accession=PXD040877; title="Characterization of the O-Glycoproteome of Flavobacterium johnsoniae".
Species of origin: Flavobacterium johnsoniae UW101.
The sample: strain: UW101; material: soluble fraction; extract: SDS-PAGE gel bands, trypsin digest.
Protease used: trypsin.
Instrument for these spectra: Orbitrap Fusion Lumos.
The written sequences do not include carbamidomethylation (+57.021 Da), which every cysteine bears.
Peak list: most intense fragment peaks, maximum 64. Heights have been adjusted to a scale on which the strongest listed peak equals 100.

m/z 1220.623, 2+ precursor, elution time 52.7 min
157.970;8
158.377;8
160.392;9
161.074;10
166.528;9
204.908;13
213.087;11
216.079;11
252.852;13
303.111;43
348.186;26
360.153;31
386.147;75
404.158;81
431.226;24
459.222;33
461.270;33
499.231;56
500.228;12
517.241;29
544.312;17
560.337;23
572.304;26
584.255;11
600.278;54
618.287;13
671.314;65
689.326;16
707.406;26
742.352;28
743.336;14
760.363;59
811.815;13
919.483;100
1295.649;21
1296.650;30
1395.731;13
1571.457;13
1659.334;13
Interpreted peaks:
- y3 +SNK, 348.186
- y4 +L, 461.270
- y5 +V, 560.337
- y6 +F, 707.406
- y8 +PD, 919.483
- y12, 1295.649
- b7-H2O, 743.336
- int(PDF), 360.153
- int(VPDF), 459.222
- int(PDFVL), 572.304
- y12 iso1, 1296.650
Best match: [Acetyl]-M[Oxidation]NTITAAITAVGGYVPDFVLSNK
Confidence in the match: very likely
Mods: acetylation on the N-terminus and oxidation on M1
Share of listed intensity explained: 33%
Bond coverage: 6 of 22
Protein match: Beta-ketoacyl-[acyl-carrier-protein] synthase III (fabH, A5FM89)
Protein positions: 1-23
Organism: Flavobacterium johnsoniae
Precursor neutral mass: 2439.231 Da
Order not shown by the fragments: M1-V11, G12-V15, P16-D17, S21-K23